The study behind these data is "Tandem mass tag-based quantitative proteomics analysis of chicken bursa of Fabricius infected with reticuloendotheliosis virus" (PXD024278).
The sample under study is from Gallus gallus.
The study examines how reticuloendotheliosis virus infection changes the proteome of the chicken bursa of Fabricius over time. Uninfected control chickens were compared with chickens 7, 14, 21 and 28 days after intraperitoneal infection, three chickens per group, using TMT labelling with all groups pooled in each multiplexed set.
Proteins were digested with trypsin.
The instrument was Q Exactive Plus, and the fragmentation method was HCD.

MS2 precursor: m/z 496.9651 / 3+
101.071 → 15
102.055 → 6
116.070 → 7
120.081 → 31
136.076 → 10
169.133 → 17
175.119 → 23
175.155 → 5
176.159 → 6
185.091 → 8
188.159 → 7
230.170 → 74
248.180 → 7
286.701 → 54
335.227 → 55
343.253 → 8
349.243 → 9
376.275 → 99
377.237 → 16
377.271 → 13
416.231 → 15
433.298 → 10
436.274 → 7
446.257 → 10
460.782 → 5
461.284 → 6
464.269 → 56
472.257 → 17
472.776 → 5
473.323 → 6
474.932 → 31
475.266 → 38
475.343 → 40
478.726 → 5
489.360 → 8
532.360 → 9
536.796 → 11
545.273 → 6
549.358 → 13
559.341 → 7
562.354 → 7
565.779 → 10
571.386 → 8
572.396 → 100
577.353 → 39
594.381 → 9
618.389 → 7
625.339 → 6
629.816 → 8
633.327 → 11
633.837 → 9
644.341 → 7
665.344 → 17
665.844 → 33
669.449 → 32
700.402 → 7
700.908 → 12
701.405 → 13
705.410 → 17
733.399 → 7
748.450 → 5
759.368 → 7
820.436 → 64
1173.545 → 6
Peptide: (+229.16)-FSLQDPPVK(+229.16)
Match probability: 99%
Monoisotopic mass: 1487.8754 Da; Error: -1.3 ppm; Matched intensity: 61%; Backbone bonds with an ion: 8 of 8; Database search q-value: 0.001; Source protein: UDP-glucose 6-dehydrogenase (UGDH, Q5F3T9); Residues: 482-490; Species: Gallus gallus; Precursor neutral mass: 1487.873 Da
Labelled peaks:
mz,ion
101.071,imm. Q
120.081,imm. F
230.170,intact tag
286.701,y3²⁺
335.227,y4²⁺
349.243,a1
376.275,y1
377.237,b1
436.274,a2
446.257,b2-H2O
464.269,b2
475.343,y2
549.358,a3
559.341,b3-H2O
572.396,y3
577.353,b3
669.449,y4
705.410,b4
820.436,b5